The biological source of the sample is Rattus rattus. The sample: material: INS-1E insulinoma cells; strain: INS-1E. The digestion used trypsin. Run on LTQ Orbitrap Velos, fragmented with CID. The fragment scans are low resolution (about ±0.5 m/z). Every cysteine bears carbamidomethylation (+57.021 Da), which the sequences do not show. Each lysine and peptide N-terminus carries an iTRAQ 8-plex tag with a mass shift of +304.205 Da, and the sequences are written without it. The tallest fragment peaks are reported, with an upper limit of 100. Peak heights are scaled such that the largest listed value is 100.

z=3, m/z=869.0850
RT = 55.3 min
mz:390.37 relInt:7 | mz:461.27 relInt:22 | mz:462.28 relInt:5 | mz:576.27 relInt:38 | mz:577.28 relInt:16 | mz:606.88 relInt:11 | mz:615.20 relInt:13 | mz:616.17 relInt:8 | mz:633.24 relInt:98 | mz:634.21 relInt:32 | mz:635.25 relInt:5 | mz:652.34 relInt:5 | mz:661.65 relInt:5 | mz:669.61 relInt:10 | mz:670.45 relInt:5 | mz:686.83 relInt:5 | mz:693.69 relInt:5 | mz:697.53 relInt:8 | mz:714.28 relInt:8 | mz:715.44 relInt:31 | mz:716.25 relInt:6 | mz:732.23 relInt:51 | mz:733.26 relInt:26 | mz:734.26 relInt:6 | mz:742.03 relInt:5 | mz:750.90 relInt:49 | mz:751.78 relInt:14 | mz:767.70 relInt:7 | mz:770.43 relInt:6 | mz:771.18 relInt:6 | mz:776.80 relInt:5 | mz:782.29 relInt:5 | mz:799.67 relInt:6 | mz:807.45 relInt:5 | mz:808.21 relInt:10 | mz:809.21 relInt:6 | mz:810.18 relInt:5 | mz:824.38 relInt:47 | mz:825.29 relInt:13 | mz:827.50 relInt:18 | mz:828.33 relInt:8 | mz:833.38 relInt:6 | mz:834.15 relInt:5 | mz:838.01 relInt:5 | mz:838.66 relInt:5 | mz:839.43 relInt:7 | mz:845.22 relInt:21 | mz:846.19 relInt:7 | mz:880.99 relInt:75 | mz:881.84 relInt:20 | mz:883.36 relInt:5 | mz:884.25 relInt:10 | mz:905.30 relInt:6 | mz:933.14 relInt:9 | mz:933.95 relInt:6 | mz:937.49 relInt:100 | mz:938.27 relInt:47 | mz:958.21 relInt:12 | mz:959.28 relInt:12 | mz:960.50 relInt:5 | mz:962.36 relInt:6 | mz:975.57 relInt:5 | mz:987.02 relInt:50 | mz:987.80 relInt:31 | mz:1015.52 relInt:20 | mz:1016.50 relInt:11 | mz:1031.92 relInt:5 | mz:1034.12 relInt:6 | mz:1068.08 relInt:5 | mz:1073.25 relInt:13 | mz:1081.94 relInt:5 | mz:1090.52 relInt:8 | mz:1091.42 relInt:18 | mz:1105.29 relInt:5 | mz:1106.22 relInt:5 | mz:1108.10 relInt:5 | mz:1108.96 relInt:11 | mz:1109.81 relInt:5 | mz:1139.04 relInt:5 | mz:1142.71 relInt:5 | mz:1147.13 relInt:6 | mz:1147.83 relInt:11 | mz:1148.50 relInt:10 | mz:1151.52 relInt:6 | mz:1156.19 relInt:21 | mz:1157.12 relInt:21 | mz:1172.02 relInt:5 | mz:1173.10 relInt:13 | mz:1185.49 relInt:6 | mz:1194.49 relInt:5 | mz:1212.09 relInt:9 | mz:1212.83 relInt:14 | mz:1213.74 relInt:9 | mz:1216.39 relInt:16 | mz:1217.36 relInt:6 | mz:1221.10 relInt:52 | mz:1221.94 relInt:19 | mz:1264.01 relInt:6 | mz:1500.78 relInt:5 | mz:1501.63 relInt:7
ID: QM[Dioxidation]EVCEVCGAFLIVGDAQSR (0.85)
Molecular formula: C101[13C]7H177N30[15N]O37S3; Error: +1.6 ppm; Bonds covered: 9 of 19; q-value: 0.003; Order taken from the database: Q1-V7, C8-A10, F11-L12, Q18-S19
Peak annotations: 461.27 y4, 462.28 y4 isotope, 576.27 y5, 577.28 y5 isotope, 606.88 b7++, 615.20 y6-H2O, 633.24 y6, 634.21 y6 isotope, 714.28 y7-H2O, 732.23 y7, 733.26 y7 isotope, 750.90 b10++, 824.38 b4 or b11++, 880.99 b12++, 937.49 b13++, 987.02 b14++, 1015.52 b15++, 1073.25 b16++, 1108.96 b17++, 1194.49 b7-H2O, 1216.39 b19++